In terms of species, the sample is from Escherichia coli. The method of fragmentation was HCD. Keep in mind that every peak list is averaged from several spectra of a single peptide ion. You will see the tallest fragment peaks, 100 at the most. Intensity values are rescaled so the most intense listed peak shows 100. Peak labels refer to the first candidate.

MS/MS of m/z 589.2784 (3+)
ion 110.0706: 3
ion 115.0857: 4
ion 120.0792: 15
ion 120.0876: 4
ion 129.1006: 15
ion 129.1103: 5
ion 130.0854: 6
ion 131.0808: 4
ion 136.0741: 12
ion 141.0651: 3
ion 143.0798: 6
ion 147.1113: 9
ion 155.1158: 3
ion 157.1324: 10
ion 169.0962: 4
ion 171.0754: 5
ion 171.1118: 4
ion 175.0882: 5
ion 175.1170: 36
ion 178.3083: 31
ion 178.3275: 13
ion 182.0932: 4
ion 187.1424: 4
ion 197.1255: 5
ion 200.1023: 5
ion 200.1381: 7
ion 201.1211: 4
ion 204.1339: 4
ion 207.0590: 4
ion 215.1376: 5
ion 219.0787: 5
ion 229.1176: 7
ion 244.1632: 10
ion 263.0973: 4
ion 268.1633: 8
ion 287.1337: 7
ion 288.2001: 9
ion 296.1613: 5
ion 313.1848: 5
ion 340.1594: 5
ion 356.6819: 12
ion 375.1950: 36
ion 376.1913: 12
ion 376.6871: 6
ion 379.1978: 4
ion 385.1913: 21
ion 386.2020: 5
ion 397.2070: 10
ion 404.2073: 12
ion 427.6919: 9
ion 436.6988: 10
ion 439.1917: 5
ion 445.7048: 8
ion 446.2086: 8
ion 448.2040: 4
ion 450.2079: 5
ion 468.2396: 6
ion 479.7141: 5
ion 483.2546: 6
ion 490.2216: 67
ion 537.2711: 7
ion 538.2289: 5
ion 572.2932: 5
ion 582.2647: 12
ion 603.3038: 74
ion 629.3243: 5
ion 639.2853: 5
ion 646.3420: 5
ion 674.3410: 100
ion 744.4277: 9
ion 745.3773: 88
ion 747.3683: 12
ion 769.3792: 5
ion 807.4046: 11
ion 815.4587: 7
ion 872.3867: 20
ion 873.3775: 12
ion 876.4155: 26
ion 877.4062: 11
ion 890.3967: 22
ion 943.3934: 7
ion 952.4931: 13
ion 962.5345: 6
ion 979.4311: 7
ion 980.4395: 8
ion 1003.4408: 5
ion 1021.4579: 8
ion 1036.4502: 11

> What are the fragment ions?
internal-AA-CO 115.0857; immonium R 129.1103; internal-AA 143.0798; y1 175.1170; b2-H2O 182.0932; internal-IT-CO 187.1424; internal-IT-H2O 197.1255; b2 200.1023; internal-LD-CO 201.1211; internal-IT 215.1376; internal-LD 229.1176; y2-NH3 287.1337; b3-NH3 296.1613; b3 313.1848; y3 375.1950; b4-NH3 397.2070; b5-H2O 483.2546; y4 490.2216; b6 572.2932; y5 603.3038; b7 629.3243; y6 674.3410; y7 745.3773; b9-H2O 769.3792; b10-H2O 872.3867; b10-NH3 873.3775; y8 876.4155; y8+i 877.4062; b10 890.3967; y9 979.4311; y9+i 980.4395; y10 1036.4502

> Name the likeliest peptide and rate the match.
QAITSAGTGCMAALDAER
Posterior probability: 99%

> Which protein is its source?
Thioredoxin reductase (trxB, P0A9P4), residues 295 to 312.